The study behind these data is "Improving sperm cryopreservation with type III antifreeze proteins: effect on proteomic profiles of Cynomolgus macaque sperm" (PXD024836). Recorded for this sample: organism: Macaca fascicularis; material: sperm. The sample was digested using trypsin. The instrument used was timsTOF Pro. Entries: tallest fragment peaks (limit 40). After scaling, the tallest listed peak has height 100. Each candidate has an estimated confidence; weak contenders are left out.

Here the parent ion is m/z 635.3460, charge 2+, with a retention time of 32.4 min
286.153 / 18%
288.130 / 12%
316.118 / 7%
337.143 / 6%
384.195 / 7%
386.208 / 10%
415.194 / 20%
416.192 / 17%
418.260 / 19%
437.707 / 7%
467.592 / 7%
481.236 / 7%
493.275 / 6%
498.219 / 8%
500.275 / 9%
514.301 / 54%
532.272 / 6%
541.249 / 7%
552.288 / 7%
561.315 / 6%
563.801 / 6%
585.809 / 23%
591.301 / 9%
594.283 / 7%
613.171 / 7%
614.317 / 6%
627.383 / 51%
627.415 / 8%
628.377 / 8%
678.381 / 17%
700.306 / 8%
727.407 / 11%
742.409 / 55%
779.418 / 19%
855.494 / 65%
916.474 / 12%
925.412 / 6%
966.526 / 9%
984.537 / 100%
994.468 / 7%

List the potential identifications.
VWELDLPNRK [99%]

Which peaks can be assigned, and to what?
- 286.153: b2
- 415.194: b3
- 514.301: y4
- 585.809: y9++
- 627.383: y5
- 742.409: y6
- 855.494: y7
- 966.526: y8-H2O
- 984.537: y8

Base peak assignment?
The signal at m/z 984.537 is annotated y8: the last 8 residues (ELDLPNRK), charge 1+.

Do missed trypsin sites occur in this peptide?
Yes: after R9 (1 in all).